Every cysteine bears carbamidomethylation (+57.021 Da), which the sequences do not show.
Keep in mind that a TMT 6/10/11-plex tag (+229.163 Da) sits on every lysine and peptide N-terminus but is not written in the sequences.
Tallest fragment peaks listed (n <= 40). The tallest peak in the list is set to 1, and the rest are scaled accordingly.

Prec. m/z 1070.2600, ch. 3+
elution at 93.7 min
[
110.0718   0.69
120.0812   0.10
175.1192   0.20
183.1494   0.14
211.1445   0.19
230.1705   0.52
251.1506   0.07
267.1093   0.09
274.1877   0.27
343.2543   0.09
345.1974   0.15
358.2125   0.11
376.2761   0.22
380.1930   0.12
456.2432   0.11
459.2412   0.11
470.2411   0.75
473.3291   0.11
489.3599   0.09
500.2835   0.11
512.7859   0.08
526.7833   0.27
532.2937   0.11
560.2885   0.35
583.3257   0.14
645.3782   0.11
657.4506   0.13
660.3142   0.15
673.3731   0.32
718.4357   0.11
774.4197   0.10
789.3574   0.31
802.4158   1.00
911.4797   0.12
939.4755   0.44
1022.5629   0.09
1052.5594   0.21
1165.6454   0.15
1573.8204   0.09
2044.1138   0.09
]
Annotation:
110.0718 → Imm-H
120.0812 → Imm-F
175.1192 → y1
183.1494 → internal LP-CO
211.1445 → internal LP
230.1705 → intact tag
251.1506 → internal HL
267.1093 → internal EH
274.1877 → y2
345.1974 → b1
358.2125 → internal PLF
380.1930 → internal IEH
459.2412 → b2
470.2411 → b6^2+
500.2835 → y4
526.7833 → b7^2+
532.2937 → a3
560.2885 → b3
583.3257 → b8^2+
645.3782 → a4
660.3142 → y5
673.3731 → b4
774.4197 → a5
789.3574 → y6
802.4158 → b5
911.4797 → a6
939.4755 → b6
1022.5629 → y15^2+
1052.5594 → b7
1165.6454 → b8
1573.8204 → y11
2044.1138 → y15
Proposed sequence: DNTIEHLLPLFLAQLKDECPEVR
Estimated confidence: 0.99
Mods: only the fixed ones; Theoretical neutral mass: 3207.7368 Da; Mass error: +6.7 ppm; Matched intensity: 89%; Bonds covered: 14 of 22; Source protein: Serine/threonine-protein phosphatase 2A 65 kDa regulatory subunit A alpha isoform (Ppp2r1a, Q76MZ3); Position in protein: 359-381; Order not shown by the fragments: P9-L12, A13-D17, P20-E21

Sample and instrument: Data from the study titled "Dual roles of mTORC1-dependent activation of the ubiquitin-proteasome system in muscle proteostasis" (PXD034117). Species sampled: Mus musculus. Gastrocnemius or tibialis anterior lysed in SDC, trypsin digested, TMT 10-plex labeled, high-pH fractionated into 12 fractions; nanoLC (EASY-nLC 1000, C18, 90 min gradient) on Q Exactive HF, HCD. Recorded for this sample: material: skeletal muscle. The peptides result from digestion with trypsin. MS/MS acquired on Q Exactive HF.